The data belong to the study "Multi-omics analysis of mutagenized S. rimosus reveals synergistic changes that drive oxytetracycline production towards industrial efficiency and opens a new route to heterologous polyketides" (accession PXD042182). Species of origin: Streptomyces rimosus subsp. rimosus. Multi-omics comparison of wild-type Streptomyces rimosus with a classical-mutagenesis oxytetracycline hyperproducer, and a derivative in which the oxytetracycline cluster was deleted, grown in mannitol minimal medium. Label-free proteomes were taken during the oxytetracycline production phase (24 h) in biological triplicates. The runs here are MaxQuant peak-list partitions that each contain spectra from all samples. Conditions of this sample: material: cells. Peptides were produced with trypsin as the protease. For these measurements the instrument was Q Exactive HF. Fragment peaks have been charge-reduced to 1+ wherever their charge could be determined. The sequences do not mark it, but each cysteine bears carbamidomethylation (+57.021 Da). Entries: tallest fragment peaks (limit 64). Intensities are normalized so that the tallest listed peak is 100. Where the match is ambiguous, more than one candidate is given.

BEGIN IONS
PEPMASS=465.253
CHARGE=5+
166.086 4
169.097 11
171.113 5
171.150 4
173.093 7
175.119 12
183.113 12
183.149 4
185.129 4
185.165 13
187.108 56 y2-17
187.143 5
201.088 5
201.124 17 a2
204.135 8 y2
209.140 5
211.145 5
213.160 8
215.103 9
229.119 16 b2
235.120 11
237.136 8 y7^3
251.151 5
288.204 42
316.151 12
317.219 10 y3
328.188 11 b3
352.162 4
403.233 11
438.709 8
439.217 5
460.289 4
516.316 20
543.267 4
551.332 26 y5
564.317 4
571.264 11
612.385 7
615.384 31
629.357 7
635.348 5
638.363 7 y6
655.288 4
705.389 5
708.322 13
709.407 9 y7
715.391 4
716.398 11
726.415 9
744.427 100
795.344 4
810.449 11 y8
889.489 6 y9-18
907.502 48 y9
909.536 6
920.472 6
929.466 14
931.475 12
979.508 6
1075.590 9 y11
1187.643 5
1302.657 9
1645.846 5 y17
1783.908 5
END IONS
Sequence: LDVLVHAAGSFHPAPTASPHIGK
Probability correct: 99%
Modifications: none
Cleavages seen: 11 of 22
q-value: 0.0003
From protein: Enoyl-[acyl-carrier-protein] reductase (NADPH) FabL (fabL1, A0ABY3YTR7)
Protein positions: 91-113
Neutral mass: 2321.229 Da
Stretches of unproven order: L1-D2, L4-H6, A7-H12, P13-A14, P19-H20, G22-K23